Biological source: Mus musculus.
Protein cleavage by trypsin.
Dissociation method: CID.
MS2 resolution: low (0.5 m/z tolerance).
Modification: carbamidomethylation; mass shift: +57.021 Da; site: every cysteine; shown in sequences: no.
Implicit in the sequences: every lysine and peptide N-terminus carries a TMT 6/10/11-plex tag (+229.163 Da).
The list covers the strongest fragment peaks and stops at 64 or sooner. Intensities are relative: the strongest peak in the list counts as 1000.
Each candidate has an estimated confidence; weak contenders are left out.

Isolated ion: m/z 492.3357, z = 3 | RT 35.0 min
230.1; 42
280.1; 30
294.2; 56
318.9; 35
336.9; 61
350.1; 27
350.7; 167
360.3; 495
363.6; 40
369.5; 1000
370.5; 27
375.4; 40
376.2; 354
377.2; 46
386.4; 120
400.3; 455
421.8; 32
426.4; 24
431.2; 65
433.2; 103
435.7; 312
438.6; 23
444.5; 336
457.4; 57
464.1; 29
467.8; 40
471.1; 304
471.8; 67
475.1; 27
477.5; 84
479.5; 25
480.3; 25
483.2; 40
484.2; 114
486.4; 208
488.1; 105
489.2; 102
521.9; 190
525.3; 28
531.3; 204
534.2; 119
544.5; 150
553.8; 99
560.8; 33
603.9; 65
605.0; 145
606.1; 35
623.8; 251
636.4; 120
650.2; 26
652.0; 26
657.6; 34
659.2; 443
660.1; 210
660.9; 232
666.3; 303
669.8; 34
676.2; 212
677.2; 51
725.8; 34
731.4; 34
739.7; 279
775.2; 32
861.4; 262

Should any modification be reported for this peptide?
None to report.

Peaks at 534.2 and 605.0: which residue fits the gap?
Gap 70.8: alanine (A), residue mass 71.0.

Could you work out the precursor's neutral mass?
Take the m/z, subtract 1.00728, multiply what remains by 3, and you get 1473.985 Da.

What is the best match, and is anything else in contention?
KLVAATGK
Probability: 0.99

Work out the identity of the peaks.
350.7 = b2(2+) | 376.2 = y1 | 377.2 = y1 isotope | 400.3 = b3(2+) | 433.2 = y2 | 435.7 = b4(2+) | 444.5 = y7(2+) | 471.1 = b5(2+) | 486.4 = p-H2O(3+) | 521.9 = b6(2+) | 534.2 = y3 | 605.0 = y4 | 606.1 = y4 isotope | 676.2 = y5 | 677.2 = y5 isotope | 775.2 = y6

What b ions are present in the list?
b2, b3, b4, b5 and b6.